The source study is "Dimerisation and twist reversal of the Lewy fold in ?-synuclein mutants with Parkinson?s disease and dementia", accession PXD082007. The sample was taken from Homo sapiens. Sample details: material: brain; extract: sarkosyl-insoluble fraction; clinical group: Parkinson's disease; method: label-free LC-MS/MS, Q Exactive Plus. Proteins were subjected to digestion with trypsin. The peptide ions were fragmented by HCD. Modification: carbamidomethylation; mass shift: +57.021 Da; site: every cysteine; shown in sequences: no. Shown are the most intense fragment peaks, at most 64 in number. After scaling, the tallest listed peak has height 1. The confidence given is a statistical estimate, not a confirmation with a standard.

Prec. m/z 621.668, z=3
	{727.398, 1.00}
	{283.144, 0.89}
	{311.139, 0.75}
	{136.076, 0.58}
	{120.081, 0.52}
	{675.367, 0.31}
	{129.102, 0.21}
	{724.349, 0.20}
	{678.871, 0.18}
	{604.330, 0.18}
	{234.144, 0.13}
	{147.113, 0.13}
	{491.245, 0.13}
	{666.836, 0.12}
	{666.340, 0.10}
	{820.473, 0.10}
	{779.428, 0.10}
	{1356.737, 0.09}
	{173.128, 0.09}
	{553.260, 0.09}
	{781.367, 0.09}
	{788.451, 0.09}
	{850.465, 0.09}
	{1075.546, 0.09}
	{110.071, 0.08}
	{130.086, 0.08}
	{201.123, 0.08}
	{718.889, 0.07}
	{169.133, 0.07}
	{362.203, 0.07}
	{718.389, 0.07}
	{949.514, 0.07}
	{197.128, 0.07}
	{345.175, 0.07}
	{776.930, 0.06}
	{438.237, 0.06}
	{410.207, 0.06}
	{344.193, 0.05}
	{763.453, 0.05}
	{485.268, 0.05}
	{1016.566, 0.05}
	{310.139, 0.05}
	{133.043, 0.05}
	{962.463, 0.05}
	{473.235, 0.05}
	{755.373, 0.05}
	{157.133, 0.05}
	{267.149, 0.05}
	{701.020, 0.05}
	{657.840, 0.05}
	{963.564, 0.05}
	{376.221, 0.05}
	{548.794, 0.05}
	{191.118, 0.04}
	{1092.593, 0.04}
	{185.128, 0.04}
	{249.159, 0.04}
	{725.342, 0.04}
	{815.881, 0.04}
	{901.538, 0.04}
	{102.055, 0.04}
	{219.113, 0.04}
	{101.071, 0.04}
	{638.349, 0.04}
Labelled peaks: 147.113: y1; 234.144: y2; 362.203: y3; 491.245: y4; 604.330: y5; 675.367: y6; 788.451: y7; 901.538: y8; 1016.566: y9; 1356.737: y12; 678.871: y12^2+; 727.398: y13^2+; 485.268: y13^3+; 776.930: y14^2+; 850.465: y15^2+; 311.139: b2; 410.207: b3; 962.463: b8; 1075.546: b9; 129.102: y1-18; 130.086: y1-17; 344.193: y3-18; 345.175: y3-17; 473.235: y4-18; 718.389: y13-18^2+; 718.889: y13-17^2+; 283.144: a2; 157.133: LA-28 internal; 169.133: VP-28 internal; 185.128: LA internal; 197.128: VP internal; 310.139: PPD internal; 438.237: PPDK internal; 553.260: PPDKD internal; 101.071: imm Q; 102.055: imm E; 120.081: imm F; 136.076: imm Y
Ranked matches:
1. YFVPPDKDLLALEQSK: 99%
Mods: none
Molecular formula: C87H135N19O26
Bond coverage: 13 of 15
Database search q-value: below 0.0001
Organism: Homo sapiens
Neutral mass: 1861.982 Da